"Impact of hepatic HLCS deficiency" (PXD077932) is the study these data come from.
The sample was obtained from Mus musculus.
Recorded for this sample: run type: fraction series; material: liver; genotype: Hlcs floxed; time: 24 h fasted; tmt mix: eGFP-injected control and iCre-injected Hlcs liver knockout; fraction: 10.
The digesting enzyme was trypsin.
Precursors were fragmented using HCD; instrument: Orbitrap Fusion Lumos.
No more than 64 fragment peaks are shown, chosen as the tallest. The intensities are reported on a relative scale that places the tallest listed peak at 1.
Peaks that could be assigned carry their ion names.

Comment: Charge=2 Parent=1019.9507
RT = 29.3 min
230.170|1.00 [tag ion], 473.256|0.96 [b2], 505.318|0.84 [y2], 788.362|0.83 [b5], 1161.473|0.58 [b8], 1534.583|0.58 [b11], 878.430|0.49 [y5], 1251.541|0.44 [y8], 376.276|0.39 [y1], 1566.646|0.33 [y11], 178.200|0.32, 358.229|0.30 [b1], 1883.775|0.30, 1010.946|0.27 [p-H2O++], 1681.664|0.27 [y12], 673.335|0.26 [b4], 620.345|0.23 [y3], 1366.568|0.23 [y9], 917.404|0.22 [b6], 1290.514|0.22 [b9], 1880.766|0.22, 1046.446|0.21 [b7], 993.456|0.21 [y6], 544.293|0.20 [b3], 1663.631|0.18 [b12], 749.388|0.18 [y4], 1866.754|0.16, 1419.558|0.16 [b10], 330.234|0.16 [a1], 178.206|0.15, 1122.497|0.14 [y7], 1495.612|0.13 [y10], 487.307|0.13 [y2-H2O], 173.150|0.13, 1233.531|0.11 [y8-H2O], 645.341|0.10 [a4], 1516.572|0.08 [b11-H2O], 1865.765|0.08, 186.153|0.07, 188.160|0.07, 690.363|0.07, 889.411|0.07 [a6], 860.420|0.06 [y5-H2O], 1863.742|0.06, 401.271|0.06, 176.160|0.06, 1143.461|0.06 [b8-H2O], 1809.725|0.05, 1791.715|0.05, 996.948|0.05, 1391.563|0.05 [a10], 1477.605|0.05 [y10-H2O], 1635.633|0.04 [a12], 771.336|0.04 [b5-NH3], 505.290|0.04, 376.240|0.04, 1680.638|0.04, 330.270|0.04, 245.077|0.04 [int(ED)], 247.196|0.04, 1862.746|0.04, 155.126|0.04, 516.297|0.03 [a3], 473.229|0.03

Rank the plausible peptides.
1. (+229.16)-QDAEDEEDEEDEK(+229.16)	99%

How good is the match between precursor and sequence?
Using the theoretical m/z of 1019.9525, one obtains an error of -1.7 ppm.